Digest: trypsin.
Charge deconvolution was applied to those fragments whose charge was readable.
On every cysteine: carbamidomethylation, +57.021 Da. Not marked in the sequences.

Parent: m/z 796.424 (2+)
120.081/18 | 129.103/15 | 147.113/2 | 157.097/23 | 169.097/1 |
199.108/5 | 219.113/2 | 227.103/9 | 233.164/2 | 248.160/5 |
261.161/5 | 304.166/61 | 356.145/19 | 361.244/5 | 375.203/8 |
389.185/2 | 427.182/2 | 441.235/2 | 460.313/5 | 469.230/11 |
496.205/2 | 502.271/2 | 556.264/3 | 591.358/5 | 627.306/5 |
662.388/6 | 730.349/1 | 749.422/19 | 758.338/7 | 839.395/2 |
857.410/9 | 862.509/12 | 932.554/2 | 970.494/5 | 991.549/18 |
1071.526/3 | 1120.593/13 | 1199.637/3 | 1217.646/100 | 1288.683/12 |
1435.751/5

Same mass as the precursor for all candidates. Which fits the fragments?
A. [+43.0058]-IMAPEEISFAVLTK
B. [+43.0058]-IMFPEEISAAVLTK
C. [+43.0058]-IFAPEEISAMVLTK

Candidate C: [+43.0058]-IFAPEEISAMVLTK.

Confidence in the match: high
Fragment annotation:
mz,ion
120.081,F immonium
129.103,a1+
147.113,y1+
157.097,b1+
169.097,int. AP
199.108,int. PE-CO
219.113,int. FA
227.103,int. PE
248.160,y2+
304.166,b2+
356.145,int. PEE
361.244,y3+
375.203,b3+
389.185,int. SAMV
427.182,int. APEE
460.313,y4+
469.230,int. PEEI
556.264,int. PEEIS
591.358,y5+
662.388,y6+
749.422,y7+
862.509,y8+
991.549,y9+
1120.593,y10+
1199.637,y11-H2O+
1217.646,y11+
1288.683,y12+
1435.751,y13+